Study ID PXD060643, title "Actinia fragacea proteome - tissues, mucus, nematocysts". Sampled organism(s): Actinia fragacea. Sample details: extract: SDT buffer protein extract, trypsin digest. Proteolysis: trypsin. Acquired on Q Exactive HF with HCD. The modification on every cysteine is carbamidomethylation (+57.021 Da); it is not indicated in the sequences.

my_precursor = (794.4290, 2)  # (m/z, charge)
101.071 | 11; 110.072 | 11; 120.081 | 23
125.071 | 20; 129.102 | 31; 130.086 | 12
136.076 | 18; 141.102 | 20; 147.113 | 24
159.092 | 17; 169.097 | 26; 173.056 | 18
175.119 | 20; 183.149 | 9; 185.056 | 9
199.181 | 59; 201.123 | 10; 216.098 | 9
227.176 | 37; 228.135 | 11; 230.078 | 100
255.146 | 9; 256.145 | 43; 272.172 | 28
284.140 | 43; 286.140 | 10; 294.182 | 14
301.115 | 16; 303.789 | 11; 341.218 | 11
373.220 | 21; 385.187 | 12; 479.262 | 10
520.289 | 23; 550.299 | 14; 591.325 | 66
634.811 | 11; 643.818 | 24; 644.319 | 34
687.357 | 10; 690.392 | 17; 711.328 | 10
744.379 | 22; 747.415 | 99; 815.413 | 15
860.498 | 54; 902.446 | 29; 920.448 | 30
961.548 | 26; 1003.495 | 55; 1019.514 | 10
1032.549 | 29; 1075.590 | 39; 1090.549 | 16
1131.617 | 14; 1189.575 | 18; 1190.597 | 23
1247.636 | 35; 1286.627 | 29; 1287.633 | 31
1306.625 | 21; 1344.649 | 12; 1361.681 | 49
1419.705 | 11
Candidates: {"LLNGDNTLGVAFTPR": 0.99}
Chemical formula: C70H114N20O22; Monoisotopic mass: 1586.8417 Da; Mass error: +1.1 ppm; Matched intensity: 49%; Backbone bonds with an ion: 12 of 14; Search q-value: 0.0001; Source protein: Filamin-A-like (LOC116305872, A0A6P8IWE9); Residues: 2021-2035; Neutral mass: 1586.843 Da; Cleavage: one end was not made by the enzyme; Order taken from the database: G4-D5
Explained peaks:
- imm. F, 120.081
- internal GD, 173.056
- y1, 175.119
- a2, 199.181
- internal NT, 216.098
- b2, 227.176
- internal LN, 228.135
- internal DN, 230.078
- y2-NH3, 255.146
- y2, 272.172
- b3, 341.218
- y3, 373.220
- y4, 520.289
- y5, 591.325
- y6, 690.392
- b7-NH3, 711.328
- y7, 747.415
- y8, 860.498
- y9, 961.548
- y10, 1075.590
- y12, 1247.636
- y13-NH3, 1344.649
- y13, 1361.681